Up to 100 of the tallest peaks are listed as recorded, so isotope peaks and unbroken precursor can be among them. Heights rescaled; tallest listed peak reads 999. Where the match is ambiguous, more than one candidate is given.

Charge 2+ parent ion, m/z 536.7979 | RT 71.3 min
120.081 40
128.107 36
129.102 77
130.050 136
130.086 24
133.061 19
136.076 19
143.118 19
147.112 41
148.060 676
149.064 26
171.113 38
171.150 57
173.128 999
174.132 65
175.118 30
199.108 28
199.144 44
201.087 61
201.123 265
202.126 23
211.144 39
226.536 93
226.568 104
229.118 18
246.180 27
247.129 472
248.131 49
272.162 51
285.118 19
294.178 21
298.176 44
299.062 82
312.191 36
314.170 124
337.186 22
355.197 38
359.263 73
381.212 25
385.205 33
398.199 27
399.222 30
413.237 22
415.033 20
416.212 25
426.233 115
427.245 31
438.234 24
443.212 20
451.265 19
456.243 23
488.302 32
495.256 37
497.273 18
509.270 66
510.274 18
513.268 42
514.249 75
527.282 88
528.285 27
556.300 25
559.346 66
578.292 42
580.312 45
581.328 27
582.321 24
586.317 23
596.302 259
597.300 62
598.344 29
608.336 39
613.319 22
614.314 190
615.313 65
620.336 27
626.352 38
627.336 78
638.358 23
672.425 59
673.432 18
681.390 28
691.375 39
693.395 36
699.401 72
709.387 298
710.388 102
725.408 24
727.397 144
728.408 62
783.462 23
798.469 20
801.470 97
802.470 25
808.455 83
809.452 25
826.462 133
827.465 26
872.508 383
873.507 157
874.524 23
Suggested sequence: TPLSGASIVVE
Posterior probability: 99%
Modifications: none
Molecular formula: C47H81N11O17
Error: +0.1 ppm
Explained intensity: 46%
Protein match: Peptidase S8 (CBS1_04240, A0ABX5QRB4)
Residues: 582-592
Protein's organism: Fervidobacterium changbaicum
Neutral mass: 1071.581 Da
Specificity: one end was not made by the enzyme
Annotated peaks: y1-H2O at 130.050, y1 at 148.060, y1 iso1 at 149.064, a2 at 171.113, b2 at 199.108, y2-H2O at 229.118, y2 at 247.129, y2 iso1 at 248.131, int. ASI at 272.162, b3-H2O at 294.178, int. PLS at 298.176, b3 at 312.191, int. PLSG at 355.197, b4-H2O at 381.212, b4 at 399.222, int. PLSGA at 426.233, b5-H2O at 438.234, b5 at 456.243, b6-H2O at 509.270, b6-H2O iso1 at 510.274, int. PLSGAS at 513.268, b6 at 527.282, b6 iso1 at 528.285, a7 at 586.317, b7-H2O at 596.302, b7-H2O iso1 at 597.300, b7 at 614.314, b7 iso1 at 615.313, a8 at 699.401, b8-H2O at 709.387, b8-H2O iso1 at 710.388, b8 at 727.397, a9 at 798.469, b9-H2O at 808.455, b9-H2O iso1 at 809.452, b9 at 826.462, b9 iso1 at 827.465

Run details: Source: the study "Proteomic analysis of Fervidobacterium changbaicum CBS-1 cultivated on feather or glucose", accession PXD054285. Source species: Fervidobacterium changbaicum. The sample: strain: CBS-1; genome: CP026721. Proteins were digested with trypsin. Analysis was carried out on Orbitrap Exploris 480.